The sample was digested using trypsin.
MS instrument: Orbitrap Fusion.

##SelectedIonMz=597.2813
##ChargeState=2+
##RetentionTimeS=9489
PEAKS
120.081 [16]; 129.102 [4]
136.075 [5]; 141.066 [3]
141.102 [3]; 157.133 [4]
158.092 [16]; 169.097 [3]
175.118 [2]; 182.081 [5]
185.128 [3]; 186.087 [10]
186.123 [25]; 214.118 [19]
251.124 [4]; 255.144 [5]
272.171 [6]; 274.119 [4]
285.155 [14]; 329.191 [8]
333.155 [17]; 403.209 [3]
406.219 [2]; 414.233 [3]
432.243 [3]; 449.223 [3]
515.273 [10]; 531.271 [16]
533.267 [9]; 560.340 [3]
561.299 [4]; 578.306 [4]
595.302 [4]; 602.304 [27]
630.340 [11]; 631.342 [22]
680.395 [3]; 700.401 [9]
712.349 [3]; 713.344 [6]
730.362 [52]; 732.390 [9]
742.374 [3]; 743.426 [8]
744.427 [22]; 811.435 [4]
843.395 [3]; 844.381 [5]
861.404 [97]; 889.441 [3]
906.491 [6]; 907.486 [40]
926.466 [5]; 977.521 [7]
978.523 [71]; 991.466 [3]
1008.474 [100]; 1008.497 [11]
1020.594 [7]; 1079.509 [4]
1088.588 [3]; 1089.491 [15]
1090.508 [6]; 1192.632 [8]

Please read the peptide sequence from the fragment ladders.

For the precursor at m/z 597.2813 in charge state 2+, the neutral mass is 1192.548 Da.

With water plus a proton (19.018) as the starting point, the y ladder from the C-terminus reads:
y1 175.118: +156.100 = R
y2 272.171: +97.053 = P
y3 329.191: +57.020 = G
y4 515.273: +186.082 = W
y5 602.304: +87.031 = S
y6 730.362: +128.058 = Q
y7 861.404: +131.042 = M
y8 1008.474: +147.070 = F
y9 1079.509: +71.035 = A
Intact peptide (MH+) less the final y ion: 114.05 = N

b series | from N-terminus | start H+ (1.007):
b2 186.087: +185.080 = tentatively A + N, or G + Q, order unknown
b3 333.155: +147.068 = F

This spectrum was matched to NAFMQSWGPR, which has a computed mass of 1192.545 Da.

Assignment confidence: 99%
Annotated peaks: {"imm(F)": 120.08, "a2": 158.09, "y1": 175.12, "b2": 186.09, "y2-NH3": 255.14, "y2": 272.17, "internal SW": 274.12, "y3": 329.19, "b3": 333.16, "y4": 515.27, "y5": 602.30, "y6-H2O": 712.35, "y6": 730.36, "y7-H2O": 843.40, "y7-NH3": 844.38, "y7": 861.40, "y8": 1008.47, "y9": 1079.51}